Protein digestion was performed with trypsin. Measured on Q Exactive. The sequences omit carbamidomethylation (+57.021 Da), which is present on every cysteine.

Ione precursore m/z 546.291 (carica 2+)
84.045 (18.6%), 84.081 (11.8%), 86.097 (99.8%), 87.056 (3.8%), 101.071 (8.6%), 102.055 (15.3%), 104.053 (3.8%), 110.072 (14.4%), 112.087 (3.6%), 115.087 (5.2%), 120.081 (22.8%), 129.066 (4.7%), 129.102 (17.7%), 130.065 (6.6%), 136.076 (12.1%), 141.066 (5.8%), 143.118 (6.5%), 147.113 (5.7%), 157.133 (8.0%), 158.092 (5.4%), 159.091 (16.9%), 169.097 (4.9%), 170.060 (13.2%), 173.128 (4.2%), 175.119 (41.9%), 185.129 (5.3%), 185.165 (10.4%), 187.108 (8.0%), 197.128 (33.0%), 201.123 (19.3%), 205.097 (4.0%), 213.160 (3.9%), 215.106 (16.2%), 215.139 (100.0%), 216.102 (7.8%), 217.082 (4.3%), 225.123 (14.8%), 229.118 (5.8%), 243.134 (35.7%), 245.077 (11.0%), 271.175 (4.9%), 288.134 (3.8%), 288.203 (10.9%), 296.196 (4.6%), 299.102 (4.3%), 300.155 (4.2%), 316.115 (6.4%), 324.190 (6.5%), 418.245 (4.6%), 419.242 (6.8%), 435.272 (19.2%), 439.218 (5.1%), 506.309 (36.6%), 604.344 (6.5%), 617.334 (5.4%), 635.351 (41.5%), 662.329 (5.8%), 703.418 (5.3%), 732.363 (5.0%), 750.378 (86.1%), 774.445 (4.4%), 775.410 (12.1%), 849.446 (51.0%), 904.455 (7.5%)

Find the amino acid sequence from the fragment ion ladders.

The precursor at m/z 546.291, charge 2+, has a neutral mass of 1090.567 Da.

The y ions, taken from the C-terminus, build up from water plus a proton (19.018):
y1 175.119: +156.101 = R
y2 288.203: +113.084 = L/I
y3 435.272: +147.069 = F
y4 506.309: +71.037 = A
y5 635.351: +129.042 = E
y6 750.378: +115.027 = D
y7 849.446: +99.068 = V
Final y -> MH+: 242.13 = a mass that would fit E + L/I, or K + N

That gives <gap 242.13>VDEAFLR; these steps do not settle the rest. Read L as L or I.

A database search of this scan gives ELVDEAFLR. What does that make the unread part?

242.13: EL, 242.127 by calculation
Total: 1090.566 Da calculated, 1090.567 Da from the precursor.

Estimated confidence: very high
Interpreted peaks: 84.045 -> Imm-E-H2O, 86.097 -> Imm-L/I, 102.055 -> a1, 112.087 -> Imm-R-NH3, 120.081 -> Imm-F, 158.092 -> y1-NH3, 175.119 -> y1, 185.165 -> internal-LV-CO, 213.160 -> internal-LV, 215.139 -> a2, 217.082 -> internal-DE-CO, 225.123 -> b2-H2O, 243.134 -> b2, 245.077 -> internal-DE, 271.175 -> y2-NH3, 288.203 -> y2, 316.115 -> internal-DEA, 324.190 -> b3-H2O, 418.245 -> y3-NH3, 435.272 -> y3, 439.218 -> b4-H2O, 506.309 -> y4, 617.334 -> y5-H2O, 635.351 -> y5, 732.363 -> y6-H2O, 750.378 -> y6, 849.446 -> y7